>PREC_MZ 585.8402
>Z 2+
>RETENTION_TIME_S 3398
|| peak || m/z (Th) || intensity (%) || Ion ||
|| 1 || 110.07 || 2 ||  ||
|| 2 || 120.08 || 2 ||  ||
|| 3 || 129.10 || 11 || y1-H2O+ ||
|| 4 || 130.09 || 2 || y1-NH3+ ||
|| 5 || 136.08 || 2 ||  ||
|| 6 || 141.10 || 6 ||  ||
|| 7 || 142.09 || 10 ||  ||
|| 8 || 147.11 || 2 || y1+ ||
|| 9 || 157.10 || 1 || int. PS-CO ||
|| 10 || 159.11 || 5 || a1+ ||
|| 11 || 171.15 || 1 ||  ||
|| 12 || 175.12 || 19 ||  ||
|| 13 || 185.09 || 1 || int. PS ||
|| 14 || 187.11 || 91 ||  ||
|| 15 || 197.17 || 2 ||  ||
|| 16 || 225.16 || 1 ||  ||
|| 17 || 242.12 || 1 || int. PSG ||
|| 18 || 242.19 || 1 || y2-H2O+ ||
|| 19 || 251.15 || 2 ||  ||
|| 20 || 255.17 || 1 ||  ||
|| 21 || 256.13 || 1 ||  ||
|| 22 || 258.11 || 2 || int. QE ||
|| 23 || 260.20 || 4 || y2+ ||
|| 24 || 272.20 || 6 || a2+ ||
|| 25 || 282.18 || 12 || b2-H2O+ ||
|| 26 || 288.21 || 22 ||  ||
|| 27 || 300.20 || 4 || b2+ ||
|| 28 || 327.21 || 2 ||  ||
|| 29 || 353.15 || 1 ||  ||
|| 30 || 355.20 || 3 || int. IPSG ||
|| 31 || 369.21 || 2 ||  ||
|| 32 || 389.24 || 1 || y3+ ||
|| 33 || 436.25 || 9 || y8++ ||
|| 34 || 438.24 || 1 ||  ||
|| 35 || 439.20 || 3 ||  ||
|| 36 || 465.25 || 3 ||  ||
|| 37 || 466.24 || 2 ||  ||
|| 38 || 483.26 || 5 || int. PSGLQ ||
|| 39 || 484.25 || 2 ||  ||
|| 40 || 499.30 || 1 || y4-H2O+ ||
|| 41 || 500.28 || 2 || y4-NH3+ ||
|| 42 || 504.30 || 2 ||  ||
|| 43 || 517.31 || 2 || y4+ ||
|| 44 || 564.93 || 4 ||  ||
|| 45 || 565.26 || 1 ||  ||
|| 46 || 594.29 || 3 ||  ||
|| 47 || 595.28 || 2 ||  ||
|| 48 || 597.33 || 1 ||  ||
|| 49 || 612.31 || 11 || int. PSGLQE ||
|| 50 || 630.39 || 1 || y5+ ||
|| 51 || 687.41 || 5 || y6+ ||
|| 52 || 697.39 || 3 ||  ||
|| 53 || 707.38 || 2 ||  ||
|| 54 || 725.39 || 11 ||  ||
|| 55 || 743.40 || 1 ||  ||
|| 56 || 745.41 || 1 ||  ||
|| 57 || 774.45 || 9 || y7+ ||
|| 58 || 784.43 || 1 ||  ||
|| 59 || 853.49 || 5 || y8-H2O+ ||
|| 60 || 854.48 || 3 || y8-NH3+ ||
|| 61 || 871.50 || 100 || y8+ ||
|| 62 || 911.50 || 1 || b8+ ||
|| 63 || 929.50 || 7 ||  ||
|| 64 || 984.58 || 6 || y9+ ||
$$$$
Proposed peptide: K(+58.01)IPSGLQELK
Est. probability: 0.75
Other candidates: none found
Measured neutral mass: 1169.666 Da

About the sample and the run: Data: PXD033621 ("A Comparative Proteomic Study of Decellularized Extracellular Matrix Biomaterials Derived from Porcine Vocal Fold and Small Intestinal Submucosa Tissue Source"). The sample under study is from Sus scrofa. Conditions of this sample: material: small intestinal submucosa; treatment: decellularized (commercial). Digested with trypsin. The instrument used was Orbitrap Fusion.